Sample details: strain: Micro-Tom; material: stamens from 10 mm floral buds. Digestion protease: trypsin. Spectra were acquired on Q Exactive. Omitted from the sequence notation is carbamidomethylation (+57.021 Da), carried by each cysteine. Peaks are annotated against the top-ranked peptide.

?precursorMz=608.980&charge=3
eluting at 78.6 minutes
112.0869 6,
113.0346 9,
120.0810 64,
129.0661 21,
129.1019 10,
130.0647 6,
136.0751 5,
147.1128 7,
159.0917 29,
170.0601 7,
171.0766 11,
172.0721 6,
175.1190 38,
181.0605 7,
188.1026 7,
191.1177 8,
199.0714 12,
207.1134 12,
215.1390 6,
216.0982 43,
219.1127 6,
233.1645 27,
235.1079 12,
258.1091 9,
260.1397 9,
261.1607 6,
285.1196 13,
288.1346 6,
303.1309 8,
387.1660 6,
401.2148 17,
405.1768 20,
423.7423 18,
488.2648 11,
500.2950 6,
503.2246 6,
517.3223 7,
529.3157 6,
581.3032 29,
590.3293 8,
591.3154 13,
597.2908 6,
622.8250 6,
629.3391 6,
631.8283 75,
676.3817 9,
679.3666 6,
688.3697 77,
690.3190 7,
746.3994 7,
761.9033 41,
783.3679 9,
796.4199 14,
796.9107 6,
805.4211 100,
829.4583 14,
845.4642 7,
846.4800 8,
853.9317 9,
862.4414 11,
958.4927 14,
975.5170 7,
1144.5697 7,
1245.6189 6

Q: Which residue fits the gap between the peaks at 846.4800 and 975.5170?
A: A residue mass of 129.0426, that of glutamate (E), matches the observed gap of 129.0370.

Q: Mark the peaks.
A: 175.12 is y1 +R, 517.32 is y4 +SVR, 846.48 is y7 +SLE, 423.74 is y7 2+, 975.52 is y8 +E, 488.26 is y8 2+, 581.30 is y9 2+ +W, 631.83 is y10 2+ +T, 688.37 is y11 2+ +L, 761.90 is y12 2+ +F, 805.42 is y13 2+ +S, 862.44 is y14 2+ +N, 216.10 is b2 +TN, 303.13 is b3 +S, 500.30 is y4-NH3, 629.34 is y5-NH3, 829.46 is y7-NH3, 958.49 is y8-NH3, 1144.57 is y9-NH3, 1245.62 is y10-NH3, 622.83 is y10-H2O 2+, 679.37 is y11-H2O 2+, 796.42 is y13-H2O 2+, 796.91 is y13-NH3 2+, 853.93 is y14-NH3 2+, 199.07 is b2-NH3, 285.12 is b3-H2O, 188.10 is a2, 207.11 is SF-CO internal, 215.14 is LT internal, 233.16 is FL-CO internal, 235.11 is SF internal, 260.14 is TW-CO internal, 261.16 is FL internal, 288.13 is TW internal, 112.09 is R-NH3 immonium, 120.08 is F immonium, 159.09 is W immonium

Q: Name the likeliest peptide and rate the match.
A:
- TNSFLTWESLESVRR 0.99